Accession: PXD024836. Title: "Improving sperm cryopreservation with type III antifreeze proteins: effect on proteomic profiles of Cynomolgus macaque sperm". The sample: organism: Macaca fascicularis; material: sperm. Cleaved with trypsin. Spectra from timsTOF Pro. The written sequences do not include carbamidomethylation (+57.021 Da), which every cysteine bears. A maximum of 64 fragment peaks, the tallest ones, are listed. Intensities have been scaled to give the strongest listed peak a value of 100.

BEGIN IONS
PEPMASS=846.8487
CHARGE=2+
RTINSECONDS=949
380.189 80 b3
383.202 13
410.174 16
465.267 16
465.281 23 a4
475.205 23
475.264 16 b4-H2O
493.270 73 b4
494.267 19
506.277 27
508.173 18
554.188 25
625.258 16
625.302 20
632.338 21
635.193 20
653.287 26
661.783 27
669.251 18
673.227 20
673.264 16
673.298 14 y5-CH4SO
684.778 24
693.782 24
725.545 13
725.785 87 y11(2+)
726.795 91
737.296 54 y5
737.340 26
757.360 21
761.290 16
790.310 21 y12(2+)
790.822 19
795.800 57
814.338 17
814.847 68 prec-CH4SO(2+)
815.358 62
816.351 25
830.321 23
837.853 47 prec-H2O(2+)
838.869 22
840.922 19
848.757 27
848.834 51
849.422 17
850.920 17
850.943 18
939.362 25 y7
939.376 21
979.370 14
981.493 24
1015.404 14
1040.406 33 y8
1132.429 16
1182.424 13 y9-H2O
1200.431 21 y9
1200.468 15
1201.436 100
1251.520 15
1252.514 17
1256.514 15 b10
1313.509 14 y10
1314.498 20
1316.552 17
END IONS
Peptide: IEHICTSDNWM[+15.9949]DR, confident
Modifications: oxidation on M11
Elemental formula: C69H105N21O25S2
Theoretical neutral mass: 1691.7032 Da
Share of listed intensity explained: 33%
Neutral mass: 1691.683 Da
Residues the ladder does not order: S7-D8, N9-W10, M11-R13